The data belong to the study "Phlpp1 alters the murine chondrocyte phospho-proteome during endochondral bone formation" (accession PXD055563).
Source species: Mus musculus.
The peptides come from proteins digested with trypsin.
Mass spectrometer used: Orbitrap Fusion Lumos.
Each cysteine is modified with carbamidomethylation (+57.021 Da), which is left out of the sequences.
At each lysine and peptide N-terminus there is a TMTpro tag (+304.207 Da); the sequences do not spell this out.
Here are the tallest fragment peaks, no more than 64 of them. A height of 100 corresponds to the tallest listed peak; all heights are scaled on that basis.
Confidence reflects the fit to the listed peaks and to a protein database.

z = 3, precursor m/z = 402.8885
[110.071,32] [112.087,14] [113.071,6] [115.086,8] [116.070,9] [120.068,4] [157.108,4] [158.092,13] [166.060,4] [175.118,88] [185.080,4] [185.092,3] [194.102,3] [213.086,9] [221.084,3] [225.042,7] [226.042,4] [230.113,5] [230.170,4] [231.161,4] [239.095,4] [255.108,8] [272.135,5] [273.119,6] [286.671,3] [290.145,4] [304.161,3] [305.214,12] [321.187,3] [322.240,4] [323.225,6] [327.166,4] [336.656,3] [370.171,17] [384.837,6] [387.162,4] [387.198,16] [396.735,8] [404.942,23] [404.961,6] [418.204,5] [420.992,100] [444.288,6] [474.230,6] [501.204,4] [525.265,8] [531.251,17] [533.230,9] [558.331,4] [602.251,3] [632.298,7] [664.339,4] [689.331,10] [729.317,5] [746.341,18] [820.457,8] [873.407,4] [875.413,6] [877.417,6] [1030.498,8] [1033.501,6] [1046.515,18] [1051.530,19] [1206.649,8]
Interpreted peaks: 175.118 (y1 +R) | 290.145 (y2 +D) | 387.198 (y3 +P) | 194.102 (y3 2+) | 474.230 (y4 +S) | 531.251 (y5 +G) | 632.298 (y6 +T) | 746.341 (y7 +N) | 231.161 (b1 2+ +R) | 820.457 (b5) | 157.108 (y1-H2O) | 158.092 (y1-NH3) | 272.135 (y2-H2O) | 273.119 (y2-NH3) | 370.171 (y3-NH3) | 729.317 (y7-NH3) | 558.331 (b2-NH3) | 1206.649 (prec) | 112.087 (R-NH3 immonium) | 305.214 (whole tag)
Candidates, best first:
1. RNTGSPDR (confident, 99%)
Modifications: only the fixed ones
Bond coverage: 7 of 7
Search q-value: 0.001
Neutral mass: 1205.644 Da
Stretches of unproven order: none